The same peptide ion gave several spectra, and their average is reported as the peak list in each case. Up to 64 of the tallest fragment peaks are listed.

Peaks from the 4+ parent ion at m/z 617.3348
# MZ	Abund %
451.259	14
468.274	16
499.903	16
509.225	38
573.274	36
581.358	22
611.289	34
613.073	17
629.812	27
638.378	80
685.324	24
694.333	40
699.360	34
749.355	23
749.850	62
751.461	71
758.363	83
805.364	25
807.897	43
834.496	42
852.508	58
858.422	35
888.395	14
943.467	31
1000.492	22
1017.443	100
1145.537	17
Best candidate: KLEPLGLTVQEIKPDGHC[+57.0215]LYR, 99%
Mods: carbamidomethylation on C18; Intensity explained: 95%; Bonds covered: 14 of 20; Residues the ladder does not order: K1-E3, P14-D15, G16-H17, L19-R21
Peak annotations:
y3: 451.259
y4: 611.289
y6: 805.364
y8: 1017.443
y8++: 509.225
y9: 1145.537
y9++: 573.274
y10++: 629.812
y11++: 694.333
y12++: 758.363
y13++: 807.897
y14++: 858.422
y16++: 943.467
y18+++: 699.360
b4: 468.274
b5: 581.358
b6: 638.378
b7: 751.461
b8: 852.508
y11-H2O++: 685.324
y12-H2O++: 749.355
y12-NH3++: 749.850
b8-H2O: 834.496
p-NH3++++: 613.073

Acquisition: Sample source (organism): Zea mays. These are CID spectra.